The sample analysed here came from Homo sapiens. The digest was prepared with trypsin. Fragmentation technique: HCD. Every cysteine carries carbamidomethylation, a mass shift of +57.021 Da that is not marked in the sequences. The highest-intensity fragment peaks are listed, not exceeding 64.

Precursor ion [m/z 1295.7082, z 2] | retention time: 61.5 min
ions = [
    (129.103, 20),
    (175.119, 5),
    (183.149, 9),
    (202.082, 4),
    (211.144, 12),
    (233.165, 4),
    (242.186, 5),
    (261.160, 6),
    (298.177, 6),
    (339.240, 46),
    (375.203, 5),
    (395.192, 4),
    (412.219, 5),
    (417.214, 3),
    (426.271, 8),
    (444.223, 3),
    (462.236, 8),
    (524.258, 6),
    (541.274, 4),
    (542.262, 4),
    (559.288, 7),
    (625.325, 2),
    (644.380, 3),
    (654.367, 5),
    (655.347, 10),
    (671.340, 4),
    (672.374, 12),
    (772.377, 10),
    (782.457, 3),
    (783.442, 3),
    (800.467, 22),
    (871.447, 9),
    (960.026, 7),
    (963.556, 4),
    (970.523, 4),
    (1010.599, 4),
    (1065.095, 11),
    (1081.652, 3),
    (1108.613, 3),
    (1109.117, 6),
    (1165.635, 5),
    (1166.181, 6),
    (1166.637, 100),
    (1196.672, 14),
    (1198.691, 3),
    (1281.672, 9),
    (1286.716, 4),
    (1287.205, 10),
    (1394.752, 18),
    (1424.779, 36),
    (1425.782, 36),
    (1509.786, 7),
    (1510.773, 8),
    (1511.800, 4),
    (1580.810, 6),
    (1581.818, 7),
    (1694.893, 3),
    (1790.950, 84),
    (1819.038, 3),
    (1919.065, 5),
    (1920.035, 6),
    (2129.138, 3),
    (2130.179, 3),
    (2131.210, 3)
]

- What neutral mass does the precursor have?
  2589.402 Da [(m/z − 1.00728) × 2].

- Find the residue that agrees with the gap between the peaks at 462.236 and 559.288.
  Observed 97.052, residue mass 97.053, matched to proline (P).

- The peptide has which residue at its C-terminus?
  Arginine (R).

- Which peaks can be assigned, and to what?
  y1 (175.119); int PL-CO (183.149); int NS (202.082); int PL (211.144); a2 (233.165); int LK (242.186); b2 (261.160); int SPL (298.177); int PLK (339.240); b3 (375.203); int NSPL (412.219); int SPLK (426.271); b4-H2O (444.223); b4 (462.236); y3 (524.258); b5-H2O (541.274); b5-NH3 (542.262); b5 (559.288); a6 (644.380); b6-H2O (654.367); b6-NH3 (655.347); b6 (672.374); y5 (772.377); b7-H2O (782.457); b7-NH3 (783.442); b7 (800.467); y6 (871.447); y16^2+ (960.026); y7 (970.523); b9 (1010.599); y18^2+ (1065.095); b10 (1081.652); y19^2+ (1108.613); y19^2+ iso1 (1109.117); y20^2+ (1165.635); y9 (1166.637); b11 (1196.672); y10 (1281.672); precursor-H2O^2+ (1286.716); precursor-NH3^2+ (1287.205); y11 (1394.752); b13 (1424.779); b13 iso1 (1425.782); y12 (1509.786); y13 (1580.810); y13 iso1 (1581.818); y15 (1790.950); b17 (1819.038); y16 (1919.065)

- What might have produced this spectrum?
  LFNSPLKPLADLDPVVVTFWYR
Est. probability: 0.99

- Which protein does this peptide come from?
  Cyclin-dependent kinase 8 (CDK8, P49336), residues 179 to 200; number of other genes with the same peptide: 1.

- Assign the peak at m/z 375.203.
  For m/z 375.203, the assignment is b3: the first 3 residues (LFN), charge 1+.